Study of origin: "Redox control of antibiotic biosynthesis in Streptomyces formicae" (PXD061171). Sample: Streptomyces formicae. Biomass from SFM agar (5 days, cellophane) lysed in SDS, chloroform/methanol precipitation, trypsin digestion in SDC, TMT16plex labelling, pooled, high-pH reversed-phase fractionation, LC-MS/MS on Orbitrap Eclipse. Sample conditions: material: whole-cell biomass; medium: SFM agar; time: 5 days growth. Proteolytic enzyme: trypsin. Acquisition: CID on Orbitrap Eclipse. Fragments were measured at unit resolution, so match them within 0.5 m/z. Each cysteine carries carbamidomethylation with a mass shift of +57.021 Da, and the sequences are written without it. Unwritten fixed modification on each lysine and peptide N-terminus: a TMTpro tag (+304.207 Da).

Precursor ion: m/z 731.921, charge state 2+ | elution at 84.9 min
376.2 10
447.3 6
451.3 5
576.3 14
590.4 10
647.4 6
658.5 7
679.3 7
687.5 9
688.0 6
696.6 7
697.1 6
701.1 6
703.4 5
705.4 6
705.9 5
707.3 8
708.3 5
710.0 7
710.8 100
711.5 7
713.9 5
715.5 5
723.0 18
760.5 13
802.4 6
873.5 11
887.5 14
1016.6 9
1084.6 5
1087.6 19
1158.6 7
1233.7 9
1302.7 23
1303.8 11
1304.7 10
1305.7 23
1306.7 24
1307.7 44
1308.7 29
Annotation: 1087.6 (y10+); 723.0 (precursor-H2O++); 887.5 (y8+); 576.3 (b3+); 760.5 (b5+); 873.5 (b6+); 590.4 (y5+); 376.2 (b1+); 1016.6 (y9+); 447.3 (b2+); 647.4 (b4+); 703.4 (y6+); 1084.6 (b9-H2O+)
Ranked matches:
1. AAEALLGTAWR [0.99]
Modifications: only the fixed ones
Molecular formula: C60[13C]7H108N16[15N]2O18
Monoisotopic mass: 1461.8265 Da
Intensity explained: 26%
Cleavages seen: 6 of 10
Species: Streptomyces formicae
Precursor neutral mass: 1461.827 Da